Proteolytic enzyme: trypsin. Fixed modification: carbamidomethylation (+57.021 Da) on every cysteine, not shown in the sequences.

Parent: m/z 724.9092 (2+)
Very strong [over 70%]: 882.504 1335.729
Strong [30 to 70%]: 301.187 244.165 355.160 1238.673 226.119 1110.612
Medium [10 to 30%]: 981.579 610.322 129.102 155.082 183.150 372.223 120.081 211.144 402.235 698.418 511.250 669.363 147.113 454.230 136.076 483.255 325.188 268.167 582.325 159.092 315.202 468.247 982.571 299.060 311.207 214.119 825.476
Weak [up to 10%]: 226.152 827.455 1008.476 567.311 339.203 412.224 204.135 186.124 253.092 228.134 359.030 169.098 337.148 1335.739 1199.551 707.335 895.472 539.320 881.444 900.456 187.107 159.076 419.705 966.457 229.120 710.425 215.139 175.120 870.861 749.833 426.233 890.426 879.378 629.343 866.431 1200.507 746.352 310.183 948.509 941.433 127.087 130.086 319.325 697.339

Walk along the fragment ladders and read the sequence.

The precursor, m/z 724.9092 with charge state 2+, has neutral mass 1447.804 Da.

y ladder from the C-terminus, baseline water + proton = 19.018:
y1 147.113: +128.095 = K
y2 244.165: +97.052 = P
y3 315.202: +71.037 = A
y4 402.235: +87.033 = S
y? 825.476: +423.241 = a gap, not read here
y? 882.504: +57.028 = G
y? 981.579: +99.075 = V
y? 1110.612: +129.033 = E
y? 1238.673: +128.061 = a gap, perhaps Q, or A + G
y? 1335.729: +97.056 = P
End of the y ladder to MH+: 113.08 = L/I

b series (read from the N-terminus; start 1.007, a proton):
b2 211.144: +210.137 = a gap, perhaps L/I + P
b3 268.167: +57.023 = G
b4 339.203: +71.036 = A
b5 468.247: +129.044 = E
b6 567.311: +99.064 = V
b? 948.509: +381.198 = a gap, not read here

b 948.509 plus y 825.476 differs from the neutral mass plus two protons by 324.17 = a gap, not read here
b 948.509 plus y 402.235 differs from the neutral mass plus two protons by 99.07 = V

Sequence with mass gaps: LPGAEVG[gap 324.17]VSAPK. Each L may be isoleucine.

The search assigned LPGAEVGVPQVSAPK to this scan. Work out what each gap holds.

324.17 Da is VPQ, whose residues add up to 324.180.
The whole peptide comes to 1447.803 Da, against 1447.804 measured.

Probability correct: 0.99
Ion assignments:
882.504	y9
1335.729	y14
244.165	y2
355.160	int. PGAE
1238.673	y13
226.119	int. PQ
1110.612	y11
981.579	y10
129.102	y1-H2O
155.082	int. PG
183.150	a2
211.144	b2
402.235	y4
511.250	int. PGAEVG
147.113	y1
454.230	int. PGAEV
483.255	int. PQVSA
325.188	int. VPQ
268.167	b3
582.325	y12-H2O++
315.202	y3
468.247	b5
311.207	a4
825.476	y8
567.311	b6
339.203	b4
228.134	int. QV
169.098	int. AP
539.320	a6
187.107	int. VS
159.076	int. SA
229.120	int. EV
948.509	b10
127.087	int. PG-CO
130.086	y1-NH3